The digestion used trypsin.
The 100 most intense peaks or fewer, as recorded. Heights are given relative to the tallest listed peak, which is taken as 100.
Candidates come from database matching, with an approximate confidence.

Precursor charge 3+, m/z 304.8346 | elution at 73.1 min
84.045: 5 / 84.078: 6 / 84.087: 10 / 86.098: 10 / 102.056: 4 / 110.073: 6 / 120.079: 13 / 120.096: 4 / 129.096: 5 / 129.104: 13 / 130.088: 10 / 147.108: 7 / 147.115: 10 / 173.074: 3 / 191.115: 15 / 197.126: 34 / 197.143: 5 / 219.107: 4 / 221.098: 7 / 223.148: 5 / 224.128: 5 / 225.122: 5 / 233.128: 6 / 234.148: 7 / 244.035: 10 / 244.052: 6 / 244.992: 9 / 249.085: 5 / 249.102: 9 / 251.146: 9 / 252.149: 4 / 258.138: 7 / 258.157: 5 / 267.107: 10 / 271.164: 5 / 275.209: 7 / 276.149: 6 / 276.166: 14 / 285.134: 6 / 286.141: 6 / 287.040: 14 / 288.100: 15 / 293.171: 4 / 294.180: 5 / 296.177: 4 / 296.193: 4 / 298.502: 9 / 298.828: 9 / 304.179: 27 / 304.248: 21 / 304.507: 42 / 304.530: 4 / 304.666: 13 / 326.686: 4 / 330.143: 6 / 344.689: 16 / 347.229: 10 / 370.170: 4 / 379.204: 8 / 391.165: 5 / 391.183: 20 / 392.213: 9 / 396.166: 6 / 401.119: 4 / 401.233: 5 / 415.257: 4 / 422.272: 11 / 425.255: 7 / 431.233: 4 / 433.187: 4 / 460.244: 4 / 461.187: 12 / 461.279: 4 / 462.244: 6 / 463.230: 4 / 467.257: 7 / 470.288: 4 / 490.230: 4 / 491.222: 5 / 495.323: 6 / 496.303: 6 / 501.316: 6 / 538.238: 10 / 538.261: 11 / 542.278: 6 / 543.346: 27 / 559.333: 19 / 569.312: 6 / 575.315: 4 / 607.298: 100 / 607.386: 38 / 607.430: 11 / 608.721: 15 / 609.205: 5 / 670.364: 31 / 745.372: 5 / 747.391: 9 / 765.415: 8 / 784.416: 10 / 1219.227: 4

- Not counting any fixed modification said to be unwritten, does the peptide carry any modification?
  Yes - cyclisation to pyroglutamate on the N-terminus.

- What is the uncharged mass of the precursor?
  It is 911.482 Da, since (m/z − 1.00728) × 3 gives that value.

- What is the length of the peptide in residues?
  The peptide has 7 residues.

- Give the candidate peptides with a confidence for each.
  [-17.0265]-QLEHFKK 99%

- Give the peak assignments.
  a1 at 84.045, immonium L/I at 86.098, immonium E at 102.056, immonium H at 110.073, immonium F at 120.079, y1-17 at 130.088, y1 at 147.115, a2 at 197.126, b2 at 225.122, y2 at 275.209, precursor-18^3 at 298.828, y5^2 at 344.689, y6^2 at 401.233, y3 at 422.272, a4 at 463.230, b4 at 491.222, y4 at 559.333, y5-18 at 670.364, y6-17 at 784.416

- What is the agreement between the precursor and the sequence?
  The error is -5.0 ppm, given a calculated m/z of 304.8361.

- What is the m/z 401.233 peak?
  Peak at m/z 401.233, assigned y6^2: the last 6 residues (LEHFKK), charge 2+.

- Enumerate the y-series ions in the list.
  y1, y2, y3, y4, y5 and y6.

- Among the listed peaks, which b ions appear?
  b2 and b4.